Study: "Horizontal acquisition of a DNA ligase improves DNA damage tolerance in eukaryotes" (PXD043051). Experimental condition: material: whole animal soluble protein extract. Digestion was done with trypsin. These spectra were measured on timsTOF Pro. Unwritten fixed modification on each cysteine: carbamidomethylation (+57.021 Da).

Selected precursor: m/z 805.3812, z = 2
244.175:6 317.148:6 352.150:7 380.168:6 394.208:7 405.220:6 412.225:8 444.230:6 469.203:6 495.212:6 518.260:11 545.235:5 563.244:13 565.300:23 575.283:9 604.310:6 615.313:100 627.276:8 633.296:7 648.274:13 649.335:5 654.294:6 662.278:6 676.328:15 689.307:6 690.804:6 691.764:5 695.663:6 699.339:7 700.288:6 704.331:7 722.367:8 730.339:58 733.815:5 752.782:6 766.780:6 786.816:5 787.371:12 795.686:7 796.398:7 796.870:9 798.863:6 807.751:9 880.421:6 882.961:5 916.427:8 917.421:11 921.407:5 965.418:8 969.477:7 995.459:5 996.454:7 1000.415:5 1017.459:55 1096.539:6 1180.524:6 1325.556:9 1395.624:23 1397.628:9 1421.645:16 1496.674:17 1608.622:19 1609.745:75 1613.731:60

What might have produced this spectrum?
ITAGSYTWDPNQEK
Reliability: very high
Also possible: n/a

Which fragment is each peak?
y4+: 518.260
y5+: 615.313
y6+: 730.339
y7+: 916.427
y8+: 1017.459
y9+: 1180.524
y12+: 1395.624
y13+: 1496.674
b8+: 880.421
b9+: 995.459
y12-H2O++: 689.307
b5-H2O+: 412.225
b6-H2O+: 575.283
b7-H2O+: 676.328
prec-NH3++: 796.870
internal TAGS: 317.148
internal SYT: 352.150
internal PNQE: 469.203

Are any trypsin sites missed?
It has none.

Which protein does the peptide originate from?
Uncharacterized protein (EDS130_LOCUS16976, A0A814JSR8, Adineta ricciae), residues 227 to 240 (not unique: other genes encoding it, 2).

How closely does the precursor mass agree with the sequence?
From the calculated m/z, 805.3783, an error of +3.6 ppm follows.